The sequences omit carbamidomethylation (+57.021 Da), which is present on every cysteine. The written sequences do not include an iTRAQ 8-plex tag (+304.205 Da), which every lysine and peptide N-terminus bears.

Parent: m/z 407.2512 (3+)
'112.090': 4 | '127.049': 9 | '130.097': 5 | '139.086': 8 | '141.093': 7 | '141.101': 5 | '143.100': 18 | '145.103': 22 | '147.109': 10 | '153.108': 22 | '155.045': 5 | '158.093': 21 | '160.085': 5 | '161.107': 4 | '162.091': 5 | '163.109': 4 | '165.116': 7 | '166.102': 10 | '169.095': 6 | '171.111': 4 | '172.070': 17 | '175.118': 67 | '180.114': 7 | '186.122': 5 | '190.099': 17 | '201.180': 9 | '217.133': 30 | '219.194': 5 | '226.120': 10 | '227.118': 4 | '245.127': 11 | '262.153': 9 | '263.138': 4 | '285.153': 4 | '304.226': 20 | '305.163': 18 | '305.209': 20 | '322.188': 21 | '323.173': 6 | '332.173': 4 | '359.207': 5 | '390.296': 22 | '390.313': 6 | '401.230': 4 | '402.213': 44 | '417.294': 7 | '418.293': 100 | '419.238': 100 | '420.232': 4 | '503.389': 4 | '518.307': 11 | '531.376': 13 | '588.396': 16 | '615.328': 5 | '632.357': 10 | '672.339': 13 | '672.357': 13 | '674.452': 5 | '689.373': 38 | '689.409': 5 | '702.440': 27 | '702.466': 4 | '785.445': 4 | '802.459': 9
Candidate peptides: {"LLGNVPFR": 0.99}
PTMs: only the fixed ones | Calculated monoisotopic mass: 1218.7391 Da | Error: -6.0 ppm | Source protein: Protocadherin-19 (Pcdh19, Q80TF3) | Neutral mass: 1218.732 Da | Residues whose order the peaks leave open: none
Assigned peaks: y1 +R (175.118) | y2 +F (322.188) | y3 +P (419.238) | y4 +V (518.307) | y5 +N (632.357) | y6 +G (689.373) | y7 +L (802.459) | b1 +L (418.293) | b2 +L (531.376) | b3 +G (588.396) | b4 +N (702.440) | y1-NH3 (158.093) | y2-NH3 (305.163) | y3-H2O (401.230) | y3-NH3 (402.213) | y5-NH3 (615.328) | y6-NH3 (672.339) | y7-NH3 (785.445) | a1 (390.296) | a2 (503.389) | a4 (674.452) | int. LG (171.111) | int. GN (172.070) | int. PF-CO (217.133) | int. PF (245.127) | int. LGN (285.153) | whole tag (305.209)

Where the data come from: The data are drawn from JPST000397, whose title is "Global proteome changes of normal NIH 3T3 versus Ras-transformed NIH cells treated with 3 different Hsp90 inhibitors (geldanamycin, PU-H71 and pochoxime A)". Species: Mus musculus. Proteins were proteolysed with trypsin. Data acquired on TripleTOF 5600.